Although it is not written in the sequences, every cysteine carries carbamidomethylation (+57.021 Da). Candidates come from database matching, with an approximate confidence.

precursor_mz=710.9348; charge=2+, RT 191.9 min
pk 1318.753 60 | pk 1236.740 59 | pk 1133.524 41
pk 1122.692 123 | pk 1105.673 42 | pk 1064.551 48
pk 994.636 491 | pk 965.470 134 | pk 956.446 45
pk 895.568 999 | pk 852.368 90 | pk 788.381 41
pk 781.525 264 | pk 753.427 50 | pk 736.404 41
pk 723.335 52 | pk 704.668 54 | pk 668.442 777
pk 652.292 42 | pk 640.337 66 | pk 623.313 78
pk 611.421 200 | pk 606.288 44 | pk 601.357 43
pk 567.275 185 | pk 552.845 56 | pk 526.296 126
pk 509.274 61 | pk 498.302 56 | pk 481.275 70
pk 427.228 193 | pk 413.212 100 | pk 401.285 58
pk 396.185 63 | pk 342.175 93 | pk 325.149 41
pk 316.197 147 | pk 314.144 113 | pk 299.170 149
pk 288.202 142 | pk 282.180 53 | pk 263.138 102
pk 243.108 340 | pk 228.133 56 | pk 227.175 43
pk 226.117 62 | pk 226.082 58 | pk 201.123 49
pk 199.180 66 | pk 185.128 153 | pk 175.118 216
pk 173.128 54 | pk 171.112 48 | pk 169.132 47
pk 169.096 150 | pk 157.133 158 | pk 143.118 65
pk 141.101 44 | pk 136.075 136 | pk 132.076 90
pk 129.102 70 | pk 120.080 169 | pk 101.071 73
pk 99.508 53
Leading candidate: IANQVNLGPLLLR [0.99]
PTMs: none; Precursor error: -0.8 ppm; Intensity explained: 69%; Bond coverage: 10 of 12
Peaks accounted for: 101.071 [immonium Q], 143.118 [LG-CO internal], 157.133 [a2], 171.112 [LG internal], 175.118 [y1], 185.128 [b2], 199.180 [LL-CO internal], 227.175 [LL internal], 228.133 [QV internal], 243.108 [NQ internal], 288.202 [y2], 299.170 [b3], 314.144 [ANQ internal], 342.175 [NQV internal], 401.285 [y3], 413.212 [ANQV internal], 427.228 [b4], 498.302 [a5], 509.274 [b5-NH3], 526.296 [b5], 611.421 [y5], 623.313 [b6-NH3], 640.337 [b6], 668.442 [y6], 753.427 [b7], 781.525 [y7], 895.568 [y8], 994.636 [y9], 1105.673 [y10-NH3], 1122.692 [y10], 1236.740 [y11]

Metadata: Sample details: organism: Synechococcus; treatment: cyanophage infection. Protease for the digest: trypsin. Peptides were fragmented with HCD and the spectra were recorded on Q Exactive.